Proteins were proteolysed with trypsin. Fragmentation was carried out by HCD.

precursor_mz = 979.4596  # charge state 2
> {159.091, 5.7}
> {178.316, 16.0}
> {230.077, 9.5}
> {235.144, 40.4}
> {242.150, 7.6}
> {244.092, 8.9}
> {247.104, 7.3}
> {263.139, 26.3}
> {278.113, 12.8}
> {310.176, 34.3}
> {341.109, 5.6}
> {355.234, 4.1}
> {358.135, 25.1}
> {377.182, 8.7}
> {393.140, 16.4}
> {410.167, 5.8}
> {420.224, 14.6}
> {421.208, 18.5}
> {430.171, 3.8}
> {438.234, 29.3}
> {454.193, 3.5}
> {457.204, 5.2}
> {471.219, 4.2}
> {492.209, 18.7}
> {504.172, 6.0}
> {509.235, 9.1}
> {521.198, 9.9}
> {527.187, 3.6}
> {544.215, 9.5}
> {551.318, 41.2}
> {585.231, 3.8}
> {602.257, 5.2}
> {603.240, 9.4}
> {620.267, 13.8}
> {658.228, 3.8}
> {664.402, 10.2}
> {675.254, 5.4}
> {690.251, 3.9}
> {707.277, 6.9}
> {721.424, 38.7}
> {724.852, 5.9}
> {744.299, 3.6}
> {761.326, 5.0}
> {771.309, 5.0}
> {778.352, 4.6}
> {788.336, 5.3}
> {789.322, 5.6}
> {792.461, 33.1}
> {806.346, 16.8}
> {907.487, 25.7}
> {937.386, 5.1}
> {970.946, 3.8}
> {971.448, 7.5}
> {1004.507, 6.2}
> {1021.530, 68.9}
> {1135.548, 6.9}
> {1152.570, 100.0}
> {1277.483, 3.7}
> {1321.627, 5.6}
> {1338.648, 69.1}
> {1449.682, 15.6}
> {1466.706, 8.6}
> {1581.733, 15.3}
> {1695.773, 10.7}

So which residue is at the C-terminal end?
The residue is lysine (K).

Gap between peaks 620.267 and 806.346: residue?
That is a gap of 186.079, so it matches tryptophan (W) (residue mass 186.079).

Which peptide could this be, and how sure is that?
* VYNDQWMNDAGLLQYK (prob. 0.99)

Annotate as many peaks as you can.
310.176 y2
438.234 y3
551.318 y4
664.402 y5
721.424 y6
792.461 y7
907.487 y8
1021.530 y9
1152.570 y10
1338.648 y11
1466.706 y12
1581.733 y13
1695.773 y14
263.139 b2
377.182 b3
492.209 b4
620.267 b5
806.346 b6
937.386 b7
420.224 y3-H2O
421.208 y3-NH3
1004.507 y9-NH3
1135.548 y10-NH3
1321.627 y11-NH3
1449.682 y12-NH3
724.852 y12-H2O²⁺
602.257 b5-H2O
603.240 b5-NH3
788.336 b6-H2O
789.322 b6-NH3
1277.483 b11-NH3
235.144 a2
778.352 a6
970.946 p-NH3²⁺
230.077 ND internal
242.150 LQ internal
244.092 DQ internal
278.113 YN internal
355.234 LLQ internal
358.135 NDQ internal
393.140 YND internal
430.171 DQW internal
521.198 YNDQ internal
544.215 NDQW internal
159.091 immonium W
971.448 p-NH3²⁺ M+1

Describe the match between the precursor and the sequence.
Taking 979.4593 as the calculated m/z, the error equals +0.3 ppm.

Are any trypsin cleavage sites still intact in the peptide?
No missed cleavages.

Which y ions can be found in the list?
y2, y3, y4, y5, y6, y7, y8, y9, y10, y11, y12, y13 and y14.

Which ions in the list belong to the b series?
b2, b3, b4, b5, b6 and b7.